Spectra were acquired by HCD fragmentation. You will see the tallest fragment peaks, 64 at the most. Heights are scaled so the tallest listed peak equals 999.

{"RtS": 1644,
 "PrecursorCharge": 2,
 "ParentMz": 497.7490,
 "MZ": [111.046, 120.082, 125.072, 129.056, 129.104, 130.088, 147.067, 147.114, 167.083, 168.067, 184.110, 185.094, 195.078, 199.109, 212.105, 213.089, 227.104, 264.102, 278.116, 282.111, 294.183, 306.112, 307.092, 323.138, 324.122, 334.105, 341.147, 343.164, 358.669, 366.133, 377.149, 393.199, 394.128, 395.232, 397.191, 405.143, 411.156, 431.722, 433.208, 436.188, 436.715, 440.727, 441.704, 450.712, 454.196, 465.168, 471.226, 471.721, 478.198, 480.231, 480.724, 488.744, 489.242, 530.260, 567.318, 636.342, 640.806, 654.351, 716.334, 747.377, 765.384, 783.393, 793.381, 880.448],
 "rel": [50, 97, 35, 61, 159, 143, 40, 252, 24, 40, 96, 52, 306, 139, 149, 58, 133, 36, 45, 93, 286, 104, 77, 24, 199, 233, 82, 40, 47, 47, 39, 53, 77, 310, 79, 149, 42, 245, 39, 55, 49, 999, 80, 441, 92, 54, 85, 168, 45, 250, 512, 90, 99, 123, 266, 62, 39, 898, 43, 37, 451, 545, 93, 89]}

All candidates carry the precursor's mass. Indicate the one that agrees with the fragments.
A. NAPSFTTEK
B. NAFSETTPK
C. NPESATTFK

Answer C: NPESATTFK.

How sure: very strong, 99%
Annotated peaks:
- y1 +K, 147.11
- y2 +F, 294.18
- y3 +T, 395.23
- y5 +AT, 567.32
- y6 +S, 654.35
- y7 +E, 783.39
- y8 +P, 880.45
- y8 2+, 440.73
- b2 +NP, 212.11
- b3 +E, 341.15
- y1-H2O, 129.10
- y1-NH3, 130.09
- y6-H2O, 636.34
- y7-H2O, 765.38
- y8-H2O 2+, 431.72
- b2-NH3, 195.08
- b3-H2O, 323.14
- b3-NH3, 324.12
- b4-NH3, 411.16
- a2, 184.11
- p-H2O 2+, 488.74
- int(PE-CO), 199.11
- int(PE), 227.10
- immonium F, 120.08
- p-H2O 2+ iso1, 489.24